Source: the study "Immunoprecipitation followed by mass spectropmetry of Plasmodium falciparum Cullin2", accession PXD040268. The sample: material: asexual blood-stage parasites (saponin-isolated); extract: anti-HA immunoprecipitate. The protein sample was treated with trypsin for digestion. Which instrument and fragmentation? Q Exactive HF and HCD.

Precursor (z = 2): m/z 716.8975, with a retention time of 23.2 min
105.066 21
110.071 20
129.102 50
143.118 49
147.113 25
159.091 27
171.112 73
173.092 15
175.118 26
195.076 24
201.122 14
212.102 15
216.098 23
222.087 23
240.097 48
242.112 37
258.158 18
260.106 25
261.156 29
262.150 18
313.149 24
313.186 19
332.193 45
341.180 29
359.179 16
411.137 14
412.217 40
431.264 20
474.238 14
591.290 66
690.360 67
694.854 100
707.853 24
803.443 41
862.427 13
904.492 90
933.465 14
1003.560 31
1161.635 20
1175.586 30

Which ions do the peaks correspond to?
y1-H2O at 129.102 | a2 at 143.118 | y1 at 147.113 | b2 at 171.112 | int. AT at 173.092 | int. TV at 201.122 | int. VC[Carbamidomethyl] at 260.106 | y2 at 261.156 | y3 at 332.193 | b5-H2O at 412.217 | y4 at 431.264 | int. TIVC[Carbamidomethyl] at 474.238 | y5 at 591.290 | y6 at 690.360 | y7 at 803.443 | y8 at 904.492 | y9 at 1003.560 | y11 at 1161.635

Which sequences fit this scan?
  VATGTVTIVC[Carbamidomethyl]VANK, probability 0.99

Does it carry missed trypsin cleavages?
It has none.

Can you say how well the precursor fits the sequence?
The mass error is +3.4 ppm, as the calculated m/z is 716.8951.

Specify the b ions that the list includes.
b2.

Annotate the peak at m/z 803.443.
Peak at m/z 803.443, assigned y7: the last 7 residues (IVCVANK), charge 1+.